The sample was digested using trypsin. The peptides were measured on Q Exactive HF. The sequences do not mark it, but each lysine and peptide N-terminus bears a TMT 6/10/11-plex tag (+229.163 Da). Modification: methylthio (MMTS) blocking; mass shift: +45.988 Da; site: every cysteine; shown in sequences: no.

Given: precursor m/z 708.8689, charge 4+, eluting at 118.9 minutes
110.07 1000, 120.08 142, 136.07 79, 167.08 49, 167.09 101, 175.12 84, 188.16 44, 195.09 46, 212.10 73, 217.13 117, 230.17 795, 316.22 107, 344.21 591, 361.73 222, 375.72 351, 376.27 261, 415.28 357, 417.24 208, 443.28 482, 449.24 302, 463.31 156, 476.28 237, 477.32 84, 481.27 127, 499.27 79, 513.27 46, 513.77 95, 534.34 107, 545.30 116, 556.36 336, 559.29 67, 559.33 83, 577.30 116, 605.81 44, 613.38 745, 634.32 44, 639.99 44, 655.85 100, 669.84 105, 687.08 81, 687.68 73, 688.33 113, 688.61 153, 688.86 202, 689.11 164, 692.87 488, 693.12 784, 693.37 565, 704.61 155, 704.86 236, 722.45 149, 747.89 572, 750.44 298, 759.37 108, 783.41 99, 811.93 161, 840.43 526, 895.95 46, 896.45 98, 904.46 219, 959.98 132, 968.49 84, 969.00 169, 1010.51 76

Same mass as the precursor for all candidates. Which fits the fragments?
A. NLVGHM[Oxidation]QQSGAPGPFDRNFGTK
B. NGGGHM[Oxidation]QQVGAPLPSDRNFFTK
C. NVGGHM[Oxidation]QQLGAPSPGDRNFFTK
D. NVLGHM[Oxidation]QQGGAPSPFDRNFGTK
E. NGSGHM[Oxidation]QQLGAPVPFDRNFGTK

Answer D: NVLGHM[Oxidation]QQGGAPSPFDRNFGTK.

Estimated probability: 0.99
Assignments: 376.27 is y1, 477.32 is y2, 534.34 is y3, 476.28 is y6^2, 655.85 is y9^2, 747.89 is y11^2, 783.41 is y12^2, 811.93 is y13^2, 840.43 is y14^2, 904.46 is y15^2, 968.49 is y16^2, 344.21 is b1, 443.28 is b2, 556.36 is b3, 613.38 is b4, 750.44 is b5, 375.72 is b5^2, 449.24 is b6^2, 513.27 is b7^2, 577.30 is b8^2, 605.81 is b9^2, 634.32 is b10^2, 669.84 is b11^2, 895.95 is y15-NH3^2, 959.98 is y16-NH3^2, 316.22 is a1, 415.28 is a2, 722.45 is a5, 692.87 is parent-CH4SO^4, 704.61 is parent-NH3^4, 167.09 is internal GH-CO, 195.09 is internal GH, 110.07 is imm H, 120.08 is imm F, 230.17 is whole tag, 693.12 is parent-CH4SO^4 M+1, 693.37 is parent-CH4SO^4 M+2, 704.86 is parent-NH3^4 M+1, 896.45 is y15-NH3^2 M+1, 969.00 is y16^2 M+1